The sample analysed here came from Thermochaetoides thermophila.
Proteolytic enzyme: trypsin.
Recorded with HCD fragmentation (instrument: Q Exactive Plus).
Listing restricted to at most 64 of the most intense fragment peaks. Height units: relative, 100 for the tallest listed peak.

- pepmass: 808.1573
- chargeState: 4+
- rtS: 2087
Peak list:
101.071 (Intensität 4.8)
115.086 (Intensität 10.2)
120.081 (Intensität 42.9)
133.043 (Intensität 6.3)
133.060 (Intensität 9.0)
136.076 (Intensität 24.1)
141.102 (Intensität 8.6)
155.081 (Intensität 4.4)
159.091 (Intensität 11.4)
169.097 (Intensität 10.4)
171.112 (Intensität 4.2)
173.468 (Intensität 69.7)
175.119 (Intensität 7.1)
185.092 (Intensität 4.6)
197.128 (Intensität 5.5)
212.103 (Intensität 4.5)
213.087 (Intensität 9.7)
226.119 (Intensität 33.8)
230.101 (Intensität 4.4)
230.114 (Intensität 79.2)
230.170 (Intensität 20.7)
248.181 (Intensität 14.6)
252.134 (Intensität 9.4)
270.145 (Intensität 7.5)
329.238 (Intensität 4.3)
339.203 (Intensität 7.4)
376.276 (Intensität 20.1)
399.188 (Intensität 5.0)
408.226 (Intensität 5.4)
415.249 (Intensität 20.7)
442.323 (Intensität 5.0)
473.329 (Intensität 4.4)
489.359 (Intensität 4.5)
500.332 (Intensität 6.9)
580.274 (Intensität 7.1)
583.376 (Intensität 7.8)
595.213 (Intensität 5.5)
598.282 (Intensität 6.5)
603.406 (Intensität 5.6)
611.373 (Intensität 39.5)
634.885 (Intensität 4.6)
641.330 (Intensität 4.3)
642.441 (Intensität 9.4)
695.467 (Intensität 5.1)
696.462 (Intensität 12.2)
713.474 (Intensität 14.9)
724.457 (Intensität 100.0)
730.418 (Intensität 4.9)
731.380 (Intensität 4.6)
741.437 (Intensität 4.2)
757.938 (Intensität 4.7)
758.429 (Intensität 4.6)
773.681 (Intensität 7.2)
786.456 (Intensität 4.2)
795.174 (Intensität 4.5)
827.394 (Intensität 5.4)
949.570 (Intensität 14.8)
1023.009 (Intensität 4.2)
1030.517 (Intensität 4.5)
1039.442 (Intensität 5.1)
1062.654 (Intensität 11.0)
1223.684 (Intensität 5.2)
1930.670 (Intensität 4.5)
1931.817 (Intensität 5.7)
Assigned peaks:
  133.060 y1 +N
  230.114 y2 +P
  827.394 y9
  415.249 b2 +(tmt)-NA
  611.373 b4 +PV
  724.457 b5 +L
  949.570 b7 +PQ
  1062.654 b8 +I
  212.103 y2-H2O
  213.087 y2-NH3
  583.376 a4
  696.462 a5
  141.102 int AP-CO
  169.097 int AP
  171.112 int IG
  185.092 int PS
  197.128 int PV
  226.119 int PQ
  252.134 int PAT-H2O
  270.145 int PAT
  339.203 int LPQ
  399.188 int PATE
  101.071 immonium Q
  120.081 immonium F
  133.043 immonium C(cam)
  230.170 cleaved tag
First choice: (tmt)-NAPVLPQIC(cam)TPSDGSFIGTFAPATEAGAPN
Certainty: good
Mods: a TMT 6/10/11-plex tag on the N-terminus and carbamidomethylation on C9; Chemical formula: C140[13C]4H222N35[15N]O46S; Calculated monoisotopic mass: 3228.5964 Da; Matched intensity: 60%; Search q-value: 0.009; Protein match: Glucoamylase (CTHT_0020730, G0S3E5); Precursor neutral mass: 3228.600 Da; Peptide ends: one end was not made by the enzyme; Residues whose order the peaks leave open: N1-A2, P3-V4, P6-Q7, C9-A21, P22-A28